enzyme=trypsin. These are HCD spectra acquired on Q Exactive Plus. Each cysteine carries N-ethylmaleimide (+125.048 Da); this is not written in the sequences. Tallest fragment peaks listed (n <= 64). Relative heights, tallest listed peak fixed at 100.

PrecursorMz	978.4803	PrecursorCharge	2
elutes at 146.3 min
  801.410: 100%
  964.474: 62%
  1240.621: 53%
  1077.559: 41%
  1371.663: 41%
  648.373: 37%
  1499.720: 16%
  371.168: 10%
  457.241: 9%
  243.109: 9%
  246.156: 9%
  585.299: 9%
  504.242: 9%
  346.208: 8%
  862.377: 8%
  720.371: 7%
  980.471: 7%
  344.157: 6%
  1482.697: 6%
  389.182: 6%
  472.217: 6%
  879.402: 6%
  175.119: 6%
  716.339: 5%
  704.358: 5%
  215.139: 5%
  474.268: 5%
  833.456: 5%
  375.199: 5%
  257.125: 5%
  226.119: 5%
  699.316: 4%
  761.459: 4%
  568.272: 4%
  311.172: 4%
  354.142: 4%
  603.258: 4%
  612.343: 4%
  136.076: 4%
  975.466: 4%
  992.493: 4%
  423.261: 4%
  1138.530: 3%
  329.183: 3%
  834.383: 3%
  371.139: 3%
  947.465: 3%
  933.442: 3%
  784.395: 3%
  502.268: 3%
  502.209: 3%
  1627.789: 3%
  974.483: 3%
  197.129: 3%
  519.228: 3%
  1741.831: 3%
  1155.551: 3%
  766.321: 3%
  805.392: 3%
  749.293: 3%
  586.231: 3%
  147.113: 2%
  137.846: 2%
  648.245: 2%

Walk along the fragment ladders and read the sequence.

Taking the precursor at m/z 978.4803 with its charge of 2+, we get a neutral mass of 1954.946 Da.

The y ions, taken from the C-terminus, build up from water plus a proton (19.018):
y1 175.119: +156.101 = R
y2 246.156: +71.037 = A
y3 375.199: +129.043 = E
y4 504.242: +129.043 = E
y6 704.358: +200.116 = perhaps L/I + S, or T + V (order unknown)
y7 801.410: +97.052 = P
y8 964.474: +163.064 = Y
y9 1077.559: +113.085 = L/I
y10 1240.621: +163.062 = Y
y11 1371.663: +131.042 = M
y12 1499.720: +128.057 = Q
y13 1627.789: +128.069 = Q
y14 1741.831: +114.042 = N
From: last y ion; to: whole peptide (MH+); difference: 214.12 = perhaps L/I + T (order unknown)

Reading the b ions from the N-terminus, with a proton (1.007) as the start:
b2 215.139: +214.132 = perhaps L/I + T (order unknown)
b3 329.183: +114.044 = N
b4 457.241: +128.058 = Q
b5 585.299: +128.058 = Q
b6 716.339: +131.040 = M
b7 879.402: +163.063 = Y
b8 992.493: +113.091 = L/I
b9 1155.551: +163.058 = Y

That gives (214.132 Da)NQQMYLYP(200.116 Da)EEAR; these steps do not settle the rest. Read L as L or I.

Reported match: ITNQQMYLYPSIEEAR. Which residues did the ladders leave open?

214.132: IT, 214.132 by calculation
200.116: SI, 200.116 by calculation
Calculated mass 1954.946 Da; observed 1954.946 Da.

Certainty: confident
Peaks accounted for:
* 136.08 = imm. Y
* 175.12 = y1
* 197.13 = b2-H2O
* 215.14 = b2
* 243.11 = internal NQ
* 246.16 = y2
* 257.13 = internal QQ
* 311.17 = b3-H2O
* 329.18 = b3
* 344.16 = internal TNQ
* 371.17 = internal NQQ
* 375.20 = y3
* 457.24 = b4
* 472.22 = internal TNQQ
* 502.21 = internal NQQM
* 504.24 = y4
* 568.27 = b5-NH3
* 585.30 = b5
* 699.32 = b6-NH3
* 704.36 = y6
* 716.34 = b6
* 801.41 = y7
* 805.39 = y13-H2O^2
* 862.38 = b7-NH3
* 879.40 = b7
* 964.47 = y8
* 974.48 = b8-H2O
* 975.47 = b8-NH3
* 992.49 = b8
* 1077.56 = y9
* 1138.53 = b9-NH3
* 1155.55 = b9
* 1240.62 = y10
* 1371.66 = y11
* 1482.70 = y12-NH3
* 1499.72 = y12
* 1627.79 = y13
* 1741.83 = y14